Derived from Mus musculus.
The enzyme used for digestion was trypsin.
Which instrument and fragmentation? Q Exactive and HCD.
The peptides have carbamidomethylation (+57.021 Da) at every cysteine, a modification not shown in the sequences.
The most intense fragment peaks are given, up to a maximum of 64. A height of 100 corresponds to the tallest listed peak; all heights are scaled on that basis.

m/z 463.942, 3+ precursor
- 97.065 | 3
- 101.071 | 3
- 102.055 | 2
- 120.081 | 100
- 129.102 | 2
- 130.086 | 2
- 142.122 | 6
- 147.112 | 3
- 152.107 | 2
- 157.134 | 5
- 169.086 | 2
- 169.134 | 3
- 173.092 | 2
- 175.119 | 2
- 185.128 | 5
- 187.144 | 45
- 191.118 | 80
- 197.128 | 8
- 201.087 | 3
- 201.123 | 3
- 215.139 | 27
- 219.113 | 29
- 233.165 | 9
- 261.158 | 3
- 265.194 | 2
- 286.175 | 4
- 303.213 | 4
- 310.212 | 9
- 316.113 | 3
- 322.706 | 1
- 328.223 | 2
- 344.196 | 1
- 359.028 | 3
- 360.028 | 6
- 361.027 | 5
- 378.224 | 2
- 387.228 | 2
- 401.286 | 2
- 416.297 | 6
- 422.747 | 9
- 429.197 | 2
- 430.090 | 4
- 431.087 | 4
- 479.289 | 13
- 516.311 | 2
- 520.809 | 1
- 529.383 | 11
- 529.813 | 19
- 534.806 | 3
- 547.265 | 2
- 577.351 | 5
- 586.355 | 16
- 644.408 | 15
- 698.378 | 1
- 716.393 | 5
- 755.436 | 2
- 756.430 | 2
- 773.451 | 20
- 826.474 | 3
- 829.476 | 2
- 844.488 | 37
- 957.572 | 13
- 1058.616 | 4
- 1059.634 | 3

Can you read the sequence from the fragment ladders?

The precursor ion (m/z 463.942, charge 3+) has a neutral mass of 1388.804 Da.

y ladder (C-terminus first), start = water + proton (19.018):
y1 147.112: +128.094 = K
y2 303.213: +156.101 = R
y3 416.297: +113.084 = L/I
y4 529.383: +113.086 = L/I
y5 644.408: +115.025 = D
y6 773.451: +129.043 = E
y7 844.488: +71.037 = A
y8 957.572: +113.084 = L/I
y9 1058.616: +101.044 = T
From the last y ion up to MH+: 331.20 = a gap (residues unknown)

Sequence with mass gaps: [gap 331.20]TLAEDLLRK. Leu and Ile weigh the same, so both are written L.

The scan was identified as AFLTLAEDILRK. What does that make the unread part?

- AFL: calculated 331.190, observed 331.20
Its calculated mass is 1388.803 Da, and the precursor gives 1388.804.

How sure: confident, 99%
Peak assignments:
147.112	y1
303.213	y2
416.297	y3
529.383	y4
265.194	y4 2+
644.408	y5
322.706	y5 2+
773.451	y6
387.228	y6 2+
844.488	y7
422.747	y7 2+
957.572	y8
479.289	y8 2+
1058.616	y9
529.813	y9 2+
586.355	y10 2+
219.113	b2
129.102	y1-H2O
130.086	y1-NH3
755.436	y6-H2O
756.430	y6-NH3
378.224	y6-H2O 2+
826.474	y7-H2O
520.809	y9-H2O 2+
577.351	y10-H2O 2+
191.118	a2
157.134	int LA-CO
173.092	int AE-CO
185.128	int LA
187.144	int LT-CO
197.128	int LT-H2O
201.087	int AE
215.139	int LT
233.165	int FL-CO
261.158	int FL
286.175	int TLA
310.212	int LTL-H2O
316.113	int AED
328.223	int LTL
429.197	int LAED
102.055	immonium E
120.081	immonium F